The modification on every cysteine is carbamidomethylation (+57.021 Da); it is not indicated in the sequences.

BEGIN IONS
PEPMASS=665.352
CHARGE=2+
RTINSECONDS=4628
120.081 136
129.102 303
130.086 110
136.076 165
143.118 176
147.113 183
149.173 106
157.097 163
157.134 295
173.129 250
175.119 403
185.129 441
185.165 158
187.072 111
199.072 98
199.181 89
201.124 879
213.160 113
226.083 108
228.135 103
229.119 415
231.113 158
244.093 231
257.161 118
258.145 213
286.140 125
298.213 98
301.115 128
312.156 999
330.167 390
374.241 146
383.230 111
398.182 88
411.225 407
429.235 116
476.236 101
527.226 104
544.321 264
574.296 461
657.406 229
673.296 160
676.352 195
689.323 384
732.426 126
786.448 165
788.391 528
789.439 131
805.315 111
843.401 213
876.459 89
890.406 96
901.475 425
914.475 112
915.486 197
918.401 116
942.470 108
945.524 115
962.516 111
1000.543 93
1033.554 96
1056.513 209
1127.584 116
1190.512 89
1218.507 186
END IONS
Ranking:
* DLTVIVDGGGQQK 0.90
Molecular formula: C56H96N16O21
Monoisotopic mass: 1328.6936 Da
Intensity explained: 47%
Observed mass: 1328.689 Da
Peak identities:
- 129.102: y1-H2O
- 130.086: y1-NH3
- 147.113: y1
- 185.165: int VI-CO
- 201.124: a2
- 213.160: int VI
- 229.119: b2
- 257.161: y2-H2O
- 258.145: y2-NH3
- 312.156: b3-H2O
- 330.167: b3
- 411.225: b4-H2O
- 429.235: b4
- 574.296: y6
- 689.323: y7
- 788.391: y8
- 901.475: y9
- 1000.543: y10

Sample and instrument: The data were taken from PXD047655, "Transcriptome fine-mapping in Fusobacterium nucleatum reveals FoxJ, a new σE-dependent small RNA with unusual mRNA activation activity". Sample source (organism): Fusobacterium nucleatum subsp. nucleatum ATCC 23726. Enzymatic digestion was performed using trypsin. Setup: Orbitrap Fusion, HCD.